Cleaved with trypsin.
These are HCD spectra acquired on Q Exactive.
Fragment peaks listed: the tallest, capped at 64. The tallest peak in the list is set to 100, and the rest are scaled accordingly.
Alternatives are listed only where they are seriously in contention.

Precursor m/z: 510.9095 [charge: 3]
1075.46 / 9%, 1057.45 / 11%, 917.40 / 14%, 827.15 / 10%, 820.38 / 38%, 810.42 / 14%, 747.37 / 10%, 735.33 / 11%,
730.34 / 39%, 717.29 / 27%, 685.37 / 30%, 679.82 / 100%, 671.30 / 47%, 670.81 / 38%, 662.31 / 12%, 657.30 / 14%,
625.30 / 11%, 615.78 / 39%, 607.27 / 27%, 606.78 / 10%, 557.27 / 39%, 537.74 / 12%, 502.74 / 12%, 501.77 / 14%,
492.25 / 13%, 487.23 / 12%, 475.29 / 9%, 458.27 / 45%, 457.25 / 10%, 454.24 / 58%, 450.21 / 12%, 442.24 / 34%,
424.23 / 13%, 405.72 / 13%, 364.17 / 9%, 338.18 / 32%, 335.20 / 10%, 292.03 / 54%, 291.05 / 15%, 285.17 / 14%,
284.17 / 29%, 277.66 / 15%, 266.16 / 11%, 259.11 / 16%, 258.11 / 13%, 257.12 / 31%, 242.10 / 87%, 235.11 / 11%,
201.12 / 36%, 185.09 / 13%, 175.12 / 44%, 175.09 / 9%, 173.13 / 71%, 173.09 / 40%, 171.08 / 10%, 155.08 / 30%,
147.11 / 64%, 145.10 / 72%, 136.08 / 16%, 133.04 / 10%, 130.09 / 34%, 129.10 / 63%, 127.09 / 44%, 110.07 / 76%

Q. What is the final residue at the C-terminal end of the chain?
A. Lysine [K].

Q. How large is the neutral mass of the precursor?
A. Neutral mass: 1529.707 Da; formula: (m/z − 1.00728) × 3.

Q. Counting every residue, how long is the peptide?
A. It has 13 residues.

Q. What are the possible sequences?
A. ATQRPPYC[+57.0215]DGTHK - 0.99

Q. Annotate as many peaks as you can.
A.
110.07,Imm-H
129.10,y1-H2O
130.09,y1-NH3
133.04,Imm-C(cam)
136.08,Imm-Y
145.10,a2
147.11,y1
155.08,b2-H2O
173.09,b2
266.16,y2-H2O
277.66,b5(2+)
284.17,y2
285.17,int(QR)
424.23,y4-H2O
442.24,y4
457.25,b4
487.23,y12(3+)
537.74,y9(2+)
557.27,y5
606.78,y10-H2O(2+)
607.27,y10-NH3(2+)
615.78,y10(2+)
670.81,y11-H2O(2+)
671.30,y11-NH3(2+)
679.82,y11(2+)
717.29,y6
730.34,y12(2+)
1057.45,y9-NH3